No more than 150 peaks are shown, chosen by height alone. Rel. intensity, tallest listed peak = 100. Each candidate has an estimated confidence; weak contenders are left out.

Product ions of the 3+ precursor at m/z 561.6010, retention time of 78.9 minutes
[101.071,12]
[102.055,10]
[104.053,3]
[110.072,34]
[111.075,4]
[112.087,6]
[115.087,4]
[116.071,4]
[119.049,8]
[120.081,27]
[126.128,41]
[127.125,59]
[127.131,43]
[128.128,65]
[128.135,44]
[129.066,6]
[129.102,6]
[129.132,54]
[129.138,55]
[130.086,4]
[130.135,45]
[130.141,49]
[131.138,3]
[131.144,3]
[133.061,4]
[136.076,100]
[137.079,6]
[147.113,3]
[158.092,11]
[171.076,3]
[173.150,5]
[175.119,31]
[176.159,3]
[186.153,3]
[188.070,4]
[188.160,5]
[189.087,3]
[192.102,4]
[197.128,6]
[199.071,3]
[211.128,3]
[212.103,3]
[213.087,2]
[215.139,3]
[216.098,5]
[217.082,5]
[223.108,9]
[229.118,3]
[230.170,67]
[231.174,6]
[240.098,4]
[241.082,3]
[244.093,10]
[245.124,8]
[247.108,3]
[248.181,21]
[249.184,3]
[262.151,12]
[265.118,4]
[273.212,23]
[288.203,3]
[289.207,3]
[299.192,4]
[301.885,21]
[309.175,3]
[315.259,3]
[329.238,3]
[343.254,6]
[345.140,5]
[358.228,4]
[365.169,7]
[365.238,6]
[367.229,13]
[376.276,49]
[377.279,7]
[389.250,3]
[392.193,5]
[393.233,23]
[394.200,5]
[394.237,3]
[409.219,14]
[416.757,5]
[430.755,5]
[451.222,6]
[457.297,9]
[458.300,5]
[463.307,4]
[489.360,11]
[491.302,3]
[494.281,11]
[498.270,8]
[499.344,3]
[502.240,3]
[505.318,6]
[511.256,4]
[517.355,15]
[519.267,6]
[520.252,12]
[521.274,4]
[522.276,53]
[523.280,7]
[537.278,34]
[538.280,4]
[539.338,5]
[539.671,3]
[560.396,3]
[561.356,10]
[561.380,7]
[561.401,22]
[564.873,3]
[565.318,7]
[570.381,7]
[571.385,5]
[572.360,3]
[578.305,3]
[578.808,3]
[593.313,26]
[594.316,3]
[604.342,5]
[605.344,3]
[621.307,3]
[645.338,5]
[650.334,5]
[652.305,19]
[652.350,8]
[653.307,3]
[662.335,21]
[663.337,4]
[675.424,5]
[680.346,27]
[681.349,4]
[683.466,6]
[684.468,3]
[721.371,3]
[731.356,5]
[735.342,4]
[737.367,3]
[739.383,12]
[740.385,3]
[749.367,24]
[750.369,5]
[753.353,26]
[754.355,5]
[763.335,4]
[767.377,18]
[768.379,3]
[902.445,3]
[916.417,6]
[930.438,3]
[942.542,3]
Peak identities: 136.076 -> Imm-Y, 230.170 -> intact tag, 128.128 -> tag reporter, 127.125 -> tag reporter, 129.138 -> tag reporter, 129.132 -> tag reporter, 522.276 -> b2, 130.141 -> tag reporter, 130.135 -> tag reporter, 128.135 -> tag reporter, 127.131 -> tag reporter, 126.128 -> tag reporter, 537.278 -> y4, 175.119 -> y1, 120.081 -> Imm-F, 680.346 -> b4, 593.313 -> b3, 753.353 -> y6, 749.367 -> b5-H2O, 393.233 -> b1, 662.335 -> b4-H2O, 652.305 -> y5, 767.377 -> b5, 409.219 -> y3, 520.252 -> y4-NH3, 739.383 -> a5, 101.071 -> Imm-Q, 262.151 -> y2, 158.092 -> y1-NH3, 494.281 -> a2, 102.055 -> Imm-E, 244.093 -> int(DQ), 245.124 -> y2-NH3, 652.350 -> a4, 523.280 -> b2 M+1, 565.318 -> a3, 231.174 -> intact tag M+1, 137.079 -> Imm-Y M+1, 916.417 -> y7, 519.267 -> y4-H2O, 365.238 -> a1, 112.087 -> Imm-R-NH3, 392.193 -> y3-NH3, 750.369 -> b5-H2O M+1, 754.355 -> y6 M+1, 345.140 -> int(TDQ), 216.098 -> int(DQ-CO), 217.082 -> int(TD), 681.349 -> b4 M+1, 735.342 -> y6-H2O, 538.280 -> y4 M+1, 663.337 -> b4-H2O M+1, 265.118 -> int(YT), 131.138 -> tag reporter, 768.379 -> b5 M+1, 594.316 -> b3 M+1, 902.445 -> a6, 653.307 -> y5 M+1, 199.071 -> int(TD-H2O), 740.385 -> a5 M+1, 189.087 -> int(TD-CO), 131.144 -> tag reporter, 247.108 -> int(YT-H2O), 930.438 -> b6, 394.237 -> b1 M+1
Best candidate: [TMT6plex]-YEASSYTDQFSR - confident
Chemical formula: C71[13C]4H108N17[15N]O26; Monoisotopic mass: 1681.7787 Da; Error: +1.5 ppm; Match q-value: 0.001; Organism: Mus musculus; Neutral mass: 1681.781 Da

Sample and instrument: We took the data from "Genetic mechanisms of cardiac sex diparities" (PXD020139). This sample is of Mus musculus origin. The enzyme used for digestion was trypsin. Mass spectrometer: Q Exactive HF. Fragmentation method: HCD.